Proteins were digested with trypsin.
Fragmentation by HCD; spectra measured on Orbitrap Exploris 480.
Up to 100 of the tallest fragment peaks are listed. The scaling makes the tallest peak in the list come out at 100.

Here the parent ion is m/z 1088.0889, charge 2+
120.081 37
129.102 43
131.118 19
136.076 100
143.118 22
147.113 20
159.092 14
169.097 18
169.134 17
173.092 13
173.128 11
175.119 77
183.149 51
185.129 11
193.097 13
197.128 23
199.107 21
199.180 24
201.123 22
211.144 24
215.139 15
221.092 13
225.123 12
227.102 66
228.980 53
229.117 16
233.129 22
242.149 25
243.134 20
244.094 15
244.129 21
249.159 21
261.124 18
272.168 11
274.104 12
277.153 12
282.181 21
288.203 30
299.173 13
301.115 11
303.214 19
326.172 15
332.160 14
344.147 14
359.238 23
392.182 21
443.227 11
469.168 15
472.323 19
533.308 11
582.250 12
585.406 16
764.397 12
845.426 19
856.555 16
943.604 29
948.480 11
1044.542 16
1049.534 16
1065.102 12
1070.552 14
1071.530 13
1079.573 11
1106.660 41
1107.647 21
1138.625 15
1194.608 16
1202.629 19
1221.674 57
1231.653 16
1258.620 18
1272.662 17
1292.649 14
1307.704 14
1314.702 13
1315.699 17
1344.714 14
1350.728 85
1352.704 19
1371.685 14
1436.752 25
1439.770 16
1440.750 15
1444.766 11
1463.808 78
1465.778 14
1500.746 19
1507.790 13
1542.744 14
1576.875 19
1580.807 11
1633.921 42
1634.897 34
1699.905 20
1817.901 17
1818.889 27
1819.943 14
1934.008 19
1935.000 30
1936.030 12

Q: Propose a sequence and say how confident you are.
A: LQGGGEGLLEDYSSALLLALR
Confidence in the match: firm, 99%

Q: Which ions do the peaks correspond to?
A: imm(Y) (136.08) | y1 (175.12) | b2-NH3 (225.12) | b2 (242.15) | internal GGE (244.09) | y2 (288.20) | b3 (299.17) | internal GGGE (301.12) | y3 (359.24) | y4 (472.32) | b7-NH3 (582.25) | y5 (585.41) | y8 (856.56) | y9 (943.60) | parent-NH3(2+) (1079.57) | y10 (1106.66) | y11 (1221.67) | y12 (1350.73) | y13 (1463.81) | y14 (1576.88) | y15 (1633.92) | y19 (1934.01) | y19 isotope (1935.00)

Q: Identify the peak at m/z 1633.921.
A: mz=1633.921; ion=y15; description=the last 15 residues (GLLEDYSSALLLALR), charge 1+